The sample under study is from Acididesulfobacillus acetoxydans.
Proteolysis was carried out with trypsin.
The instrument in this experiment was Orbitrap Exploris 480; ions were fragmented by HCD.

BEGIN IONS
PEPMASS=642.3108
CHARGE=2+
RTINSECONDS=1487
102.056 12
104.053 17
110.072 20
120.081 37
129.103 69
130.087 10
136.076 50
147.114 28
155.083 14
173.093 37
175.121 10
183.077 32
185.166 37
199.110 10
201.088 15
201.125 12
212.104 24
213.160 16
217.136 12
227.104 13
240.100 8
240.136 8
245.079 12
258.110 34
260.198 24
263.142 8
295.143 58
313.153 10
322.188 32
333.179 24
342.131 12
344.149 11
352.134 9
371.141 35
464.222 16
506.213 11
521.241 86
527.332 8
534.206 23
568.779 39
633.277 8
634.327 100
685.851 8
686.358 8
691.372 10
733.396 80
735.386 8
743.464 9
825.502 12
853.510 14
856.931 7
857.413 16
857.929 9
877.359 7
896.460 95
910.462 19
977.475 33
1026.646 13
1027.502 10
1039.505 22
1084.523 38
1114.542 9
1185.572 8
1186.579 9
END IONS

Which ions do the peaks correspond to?
102.056: immonium E, 120.081: immonium F, 129.103: y1-H2O, 130.087: y1-NH3, 136.076: immonium Y, 147.114: y1, 217.136: a2, 260.198: y2, 568.779: y10²⁺, 910.462: y8, 1039.505: y9

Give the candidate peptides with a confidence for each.
FPEDASVYDLK
Confidence: probable, 90%
Not ruled out: none close

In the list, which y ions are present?
y1, y2, y8, y9 and y10.